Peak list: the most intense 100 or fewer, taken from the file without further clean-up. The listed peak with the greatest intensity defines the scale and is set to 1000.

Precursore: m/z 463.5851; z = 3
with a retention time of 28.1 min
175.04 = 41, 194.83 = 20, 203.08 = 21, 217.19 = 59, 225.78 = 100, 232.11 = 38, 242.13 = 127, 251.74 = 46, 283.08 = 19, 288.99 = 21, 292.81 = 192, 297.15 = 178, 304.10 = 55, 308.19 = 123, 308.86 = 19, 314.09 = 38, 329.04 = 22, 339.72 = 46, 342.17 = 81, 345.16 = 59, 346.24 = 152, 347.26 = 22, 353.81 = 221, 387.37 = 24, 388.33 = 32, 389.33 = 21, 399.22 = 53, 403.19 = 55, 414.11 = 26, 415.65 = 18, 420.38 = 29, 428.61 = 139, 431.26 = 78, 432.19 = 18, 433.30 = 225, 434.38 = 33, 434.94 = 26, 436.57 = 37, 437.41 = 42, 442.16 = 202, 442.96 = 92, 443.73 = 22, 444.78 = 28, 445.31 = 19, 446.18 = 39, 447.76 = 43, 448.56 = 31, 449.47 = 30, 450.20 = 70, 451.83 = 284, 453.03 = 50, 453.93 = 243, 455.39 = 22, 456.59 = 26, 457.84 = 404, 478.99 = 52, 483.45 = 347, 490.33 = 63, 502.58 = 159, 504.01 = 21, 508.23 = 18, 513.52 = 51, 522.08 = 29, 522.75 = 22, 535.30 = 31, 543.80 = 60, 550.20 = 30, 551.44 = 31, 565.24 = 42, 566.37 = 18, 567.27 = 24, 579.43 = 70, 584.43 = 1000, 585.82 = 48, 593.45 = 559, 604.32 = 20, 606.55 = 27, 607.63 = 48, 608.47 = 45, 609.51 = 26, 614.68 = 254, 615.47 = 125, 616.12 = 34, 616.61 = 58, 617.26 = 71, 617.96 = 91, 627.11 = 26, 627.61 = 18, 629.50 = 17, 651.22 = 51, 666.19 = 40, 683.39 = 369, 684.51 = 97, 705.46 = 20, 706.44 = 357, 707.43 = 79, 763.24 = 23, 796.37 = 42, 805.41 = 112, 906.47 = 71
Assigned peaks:
232.11 → y2
346.24 → y3
483.45 → y4
242.13 → y4++
584.43 → y5
292.81 → y5++
683.39 → y6
342.17 → y6++
433.30 → b1
593.45 → b2
706.44 → b3
353.81 → b3++
805.41 → b4
906.47 → b5
453.93 → b5++
457.84 → parent-H2O+++
434.38 → b1 M+1
684.51 → y6 M+1
707.43 → b3 M+1
Interpretation: [TMTpro]-QC[Carbamidomethyl]LVTHNGR, very strong
Chemical formula: C51[13C]7H98N18[15N]2O17S
Theoretical neutral mass: 1387.7315 Da
Error: +1.4 ppm
Share of listed intensity explained: 53%
Bond coverage: 7 of 8
Observed mass: 1387.733 Da

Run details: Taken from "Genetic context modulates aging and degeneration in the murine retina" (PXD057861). The sample analysed here came from Mus musculus. Sample conditions: material: retina; mixed conditions: nine mouse strains at 4, 12 and 18 months, both sexes, plus pooled carrier channel. Enzyme: trypsin. Precursors were fragmented using CID; instrument: Orbitrap Eclipse. Fragment m/z values are accurate only to about 0.5.